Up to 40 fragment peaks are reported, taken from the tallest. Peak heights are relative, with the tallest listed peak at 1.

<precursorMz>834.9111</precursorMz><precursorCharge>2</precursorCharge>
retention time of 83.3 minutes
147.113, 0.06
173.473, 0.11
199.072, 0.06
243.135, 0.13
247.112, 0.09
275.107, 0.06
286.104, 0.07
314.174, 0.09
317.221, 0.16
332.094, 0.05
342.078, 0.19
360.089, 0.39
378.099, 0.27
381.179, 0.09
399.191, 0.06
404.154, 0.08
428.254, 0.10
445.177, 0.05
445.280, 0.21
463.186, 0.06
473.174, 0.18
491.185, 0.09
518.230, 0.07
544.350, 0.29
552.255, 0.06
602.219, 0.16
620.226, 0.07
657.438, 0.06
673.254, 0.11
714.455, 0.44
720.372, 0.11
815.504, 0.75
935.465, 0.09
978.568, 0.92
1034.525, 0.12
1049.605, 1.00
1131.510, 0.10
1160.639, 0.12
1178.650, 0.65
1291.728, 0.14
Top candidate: ESC[+58.0055]LEAYTGIVQGLK
How sure: very high
Elemental formula: C72H117N17O26S | Precursor error: +0.0 ppm | Matched intensity: 85% | Species: Mus musculus | Precursor neutral mass: 1667.808 Da
Interpreted peaks:
147.113, 0.06 <y1>
173.473, 0.11 <?>
199.072, 0.06 <b2-H2O>
243.135, 0.13 <internal LE>
247.112, 0.09 <internal C[+58.0055]L-CO>
275.107, 0.06 <internal C[+58.0055]L>
286.104, 0.07 <?>
314.174, 0.09 <internal LEA>
317.221, 0.16 <y3>
332.094, 0.05 <?>
342.078, 0.19 <?>
360.089, 0.39 <b3-H2O>
378.099, 0.27 <b3>
381.179, 0.09 <?>
399.191, 0.06 <?>
404.154, 0.08 <internal C[+58.0055]LE>
428.254, 0.10 <y4-NH3>
445.177, 0.05 <?>
445.280, 0.21 <y4>
463.186, 0.06 <a4>
473.174, 0.18 <b4-H2O>
491.185, 0.09 <b4>
518.230, 0.07 <?>
544.350, 0.29 <y5>
552.255, 0.06 <?>
602.219, 0.16 <b5-H2O>
620.226, 0.07 <b5>
657.438, 0.06 <y6>
673.254, 0.11 <b6-H2O>
714.455, 0.44 <y7>
720.372, 0.11 <?>
815.504, 0.75 <y8>
935.465, 0.09 <?>
978.568, 0.92 <y9>
1034.525, 0.12 <?>
1049.605, 1.00 <y10>
1131.510, 0.10 <?>
1160.639, 0.12 <y11-H2O>
1178.650, 0.65 <y11>
1291.728, 0.14 <y12>

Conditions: The sample was prepared from Mus musculus. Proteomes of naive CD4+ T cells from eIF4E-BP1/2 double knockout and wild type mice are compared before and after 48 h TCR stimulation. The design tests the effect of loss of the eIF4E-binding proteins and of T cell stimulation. Conditions of this sample: material: CD4+ T cells. enzyme=trypsin. Instrument: Orbitrap Fusion.